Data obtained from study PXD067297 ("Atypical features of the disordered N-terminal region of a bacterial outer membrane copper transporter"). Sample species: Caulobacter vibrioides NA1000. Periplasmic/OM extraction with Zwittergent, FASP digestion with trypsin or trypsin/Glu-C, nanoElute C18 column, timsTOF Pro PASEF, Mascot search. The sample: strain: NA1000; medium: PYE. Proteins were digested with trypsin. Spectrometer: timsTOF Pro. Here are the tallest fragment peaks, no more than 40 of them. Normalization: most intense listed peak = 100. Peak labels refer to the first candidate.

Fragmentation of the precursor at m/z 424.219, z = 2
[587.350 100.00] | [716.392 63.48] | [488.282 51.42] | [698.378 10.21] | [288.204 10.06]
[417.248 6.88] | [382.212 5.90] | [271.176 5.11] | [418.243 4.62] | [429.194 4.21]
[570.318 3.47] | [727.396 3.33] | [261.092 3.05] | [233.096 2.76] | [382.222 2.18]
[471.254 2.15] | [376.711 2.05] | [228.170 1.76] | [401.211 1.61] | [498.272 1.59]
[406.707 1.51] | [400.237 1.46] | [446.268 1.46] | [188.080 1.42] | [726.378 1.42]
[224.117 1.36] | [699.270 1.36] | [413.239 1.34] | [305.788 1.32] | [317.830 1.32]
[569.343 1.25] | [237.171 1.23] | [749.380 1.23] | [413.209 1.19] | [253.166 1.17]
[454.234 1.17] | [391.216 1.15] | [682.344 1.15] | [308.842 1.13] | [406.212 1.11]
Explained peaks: y2+ = 288.204 | y3+ = 417.248 | y4+ = 488.282 | y5+ = 587.350 | y6+ = 716.392 | b2+ = 261.092 | y2-NH3+ = 271.176 | y4-NH3+ = 471.254 | y5-H2O+ = 569.343 | y5-NH3+ = 570.318 | y6-H2O+ = 698.378 | a2+ = 233.096 | internal VAEL = 413.239
Proposed peptides:
1) MEVAELR (confidence 0.99)
Modified residues: none | Chemical formula: C35H62N10O12S | Taxon: Caulobacter vibrioides | Precursor neutral mass: 846.423 Da